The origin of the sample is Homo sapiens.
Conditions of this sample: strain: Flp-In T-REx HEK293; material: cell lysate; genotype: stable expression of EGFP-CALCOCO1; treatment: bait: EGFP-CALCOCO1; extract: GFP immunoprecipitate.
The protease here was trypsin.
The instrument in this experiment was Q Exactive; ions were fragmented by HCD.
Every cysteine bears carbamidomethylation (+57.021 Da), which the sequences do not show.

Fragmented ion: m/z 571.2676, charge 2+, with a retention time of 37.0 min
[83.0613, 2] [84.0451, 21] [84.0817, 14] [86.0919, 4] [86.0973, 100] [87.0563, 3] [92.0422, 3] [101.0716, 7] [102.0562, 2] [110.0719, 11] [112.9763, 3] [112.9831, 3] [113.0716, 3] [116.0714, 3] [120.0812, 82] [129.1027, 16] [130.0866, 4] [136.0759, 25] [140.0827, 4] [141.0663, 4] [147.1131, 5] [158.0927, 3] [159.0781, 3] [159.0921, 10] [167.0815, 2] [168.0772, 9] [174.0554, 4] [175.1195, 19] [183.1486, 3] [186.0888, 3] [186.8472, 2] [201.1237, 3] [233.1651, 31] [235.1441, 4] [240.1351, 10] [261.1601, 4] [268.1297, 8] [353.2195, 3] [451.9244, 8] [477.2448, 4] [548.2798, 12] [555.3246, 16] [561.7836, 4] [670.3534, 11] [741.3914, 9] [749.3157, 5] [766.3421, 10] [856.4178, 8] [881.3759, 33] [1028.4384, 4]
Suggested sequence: LFDW(+31.99)ANTSR (confidence 90%)
Mods: dioxidation on W4 | Molecular formula: C50H72N14O17 | Theoretical neutral mass: 1140.5200 Da | Precursor mass error: +0.6 ppm | Explained intensity: 57% | Cleavages seen: 6 of 8
Interpreted peaks: 86.0973 = Imm-L/I, 87.0563 = Imm-N, 120.0812 = Imm-F, 158.0927 = y1-NH3, 159.0921 = Imm-W, 175.1195 = y1, 186.0888 = internal AN, 233.1651 = a2, 261.1601 = b2, 477.2448 = y4, 548.2798 = y5, 749.3157 = y6-NH3, 766.3421 = y6, 881.3759 = y7, 1028.4384 = y8